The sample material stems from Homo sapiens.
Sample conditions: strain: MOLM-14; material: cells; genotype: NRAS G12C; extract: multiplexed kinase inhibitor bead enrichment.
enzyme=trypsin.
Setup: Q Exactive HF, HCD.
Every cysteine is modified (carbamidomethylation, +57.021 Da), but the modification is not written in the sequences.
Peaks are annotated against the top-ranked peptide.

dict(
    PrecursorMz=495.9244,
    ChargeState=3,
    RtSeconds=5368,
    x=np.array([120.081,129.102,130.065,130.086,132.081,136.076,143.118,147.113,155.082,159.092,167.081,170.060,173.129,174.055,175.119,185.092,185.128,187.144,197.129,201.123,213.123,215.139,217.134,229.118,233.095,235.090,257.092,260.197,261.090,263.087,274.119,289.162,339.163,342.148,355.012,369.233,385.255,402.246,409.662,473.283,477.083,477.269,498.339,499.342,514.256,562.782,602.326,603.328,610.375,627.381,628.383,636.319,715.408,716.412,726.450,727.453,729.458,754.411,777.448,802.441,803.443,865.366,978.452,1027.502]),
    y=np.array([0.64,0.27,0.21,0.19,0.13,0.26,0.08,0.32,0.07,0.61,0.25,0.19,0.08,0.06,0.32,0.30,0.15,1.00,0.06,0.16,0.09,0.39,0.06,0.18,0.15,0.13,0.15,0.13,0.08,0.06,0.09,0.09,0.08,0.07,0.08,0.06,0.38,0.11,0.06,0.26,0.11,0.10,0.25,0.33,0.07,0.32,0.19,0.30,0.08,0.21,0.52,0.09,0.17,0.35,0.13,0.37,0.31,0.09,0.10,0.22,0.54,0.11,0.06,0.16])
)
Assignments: 120.081: immonium F | 129.102: y1-H2O | 130.086: y1-NH3 | 147.113: y1 | 187.144: a2 | 197.129: b2-H2O | 215.139: b2 | 260.197: y2 | 514.256: y9^2 | 562.782: y10^2 | 636.319: y11^2 | 754.411: y6 | 1027.502: y9
Proposed peptide: TLFPGTDHIDQ(+0.98)LK
Assignment confidence: highly likely
Alternatives: -
Modified residues: deamidation on Q11; Intensity explained: 28%; Protein's organism: Homo sapiens